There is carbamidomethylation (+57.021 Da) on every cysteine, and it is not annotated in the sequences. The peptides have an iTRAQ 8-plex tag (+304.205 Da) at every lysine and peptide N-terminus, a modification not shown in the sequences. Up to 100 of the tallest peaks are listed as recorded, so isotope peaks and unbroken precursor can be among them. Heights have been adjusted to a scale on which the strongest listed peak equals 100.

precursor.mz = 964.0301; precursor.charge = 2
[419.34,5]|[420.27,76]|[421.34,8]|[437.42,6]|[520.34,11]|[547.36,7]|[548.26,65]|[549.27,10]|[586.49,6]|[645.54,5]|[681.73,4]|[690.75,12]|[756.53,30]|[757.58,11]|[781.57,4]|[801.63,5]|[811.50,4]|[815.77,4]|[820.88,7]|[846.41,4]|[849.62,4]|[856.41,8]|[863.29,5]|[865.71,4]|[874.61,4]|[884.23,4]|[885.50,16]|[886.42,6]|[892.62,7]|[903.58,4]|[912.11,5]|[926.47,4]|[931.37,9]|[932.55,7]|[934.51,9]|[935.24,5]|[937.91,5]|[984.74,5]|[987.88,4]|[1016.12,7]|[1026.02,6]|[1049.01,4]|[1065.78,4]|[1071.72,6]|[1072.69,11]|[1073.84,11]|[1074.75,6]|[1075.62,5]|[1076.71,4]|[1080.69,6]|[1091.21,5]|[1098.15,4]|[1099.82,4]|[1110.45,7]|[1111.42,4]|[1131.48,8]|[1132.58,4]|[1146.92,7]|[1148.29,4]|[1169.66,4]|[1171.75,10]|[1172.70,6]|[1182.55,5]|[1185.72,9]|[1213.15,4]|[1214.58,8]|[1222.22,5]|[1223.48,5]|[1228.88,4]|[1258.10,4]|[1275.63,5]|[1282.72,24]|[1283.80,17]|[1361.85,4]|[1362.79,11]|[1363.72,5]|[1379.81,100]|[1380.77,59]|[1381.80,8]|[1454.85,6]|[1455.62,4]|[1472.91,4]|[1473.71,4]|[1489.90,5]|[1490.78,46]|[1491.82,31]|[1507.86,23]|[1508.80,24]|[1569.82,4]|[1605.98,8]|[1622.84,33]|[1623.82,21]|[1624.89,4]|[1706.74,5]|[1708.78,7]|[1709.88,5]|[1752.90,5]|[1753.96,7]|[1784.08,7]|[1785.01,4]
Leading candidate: DQPPNSVEGLLNALR (99%)
Modified residues: only the fixed ones; Monoisotopic mass: 1926.0477 Da; Error: -1.1 ppm; Backbone bonds with an ion: 11 of 14; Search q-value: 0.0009; From protein: Fam49b protein (Cyrib, B2GUZ9); Position in protein: 290-304
What each peak is: b1 = 420.27 | b1 iso1 = 421.34 | a2 = 520.34 | b2 = 548.26 | b2 iso1 = 549.27 | y5 = 586.49 | y13++ = 690.75 | y7 = 756.53 | y7 iso1 = 757.58 | b5 = 856.41 | y8 = 885.50 | y8 iso1 = 886.42 | b6-NH3 = 926.47 | y9 = 984.74 | y10 = 1071.72 | b8 = 1171.75 | b8 iso1 = 1172.70 | y11 = 1185.72 | y12 = 1282.72 | y12 iso1 = 1283.80 | y13-H2O = 1361.85 | y13-NH3 = 1362.79 | y13-NH3 iso1 = 1363.72 | y13 = 1379.81 | y13 iso1 = 1380.77 | b11 = 1454.85 | y14-H2O = 1489.90 | y14 = 1507.86 | y14 iso1 = 1508.80 | b13-NH3 = 1622.84 | b13-NH3 iso1 = 1623.82 | b14 = 1752.90

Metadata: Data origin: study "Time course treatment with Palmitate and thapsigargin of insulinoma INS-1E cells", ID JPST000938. The sample under study is from Rattus rattus. Sample details: material: INS-1E insulinoma cells; strain: INS-1E. Cleaved with trypsin. The peptide ions were fragmented by CID; the mass spectrometer was LTQ Orbitrap Velos. Fragment tolerance: 0.5 m/z.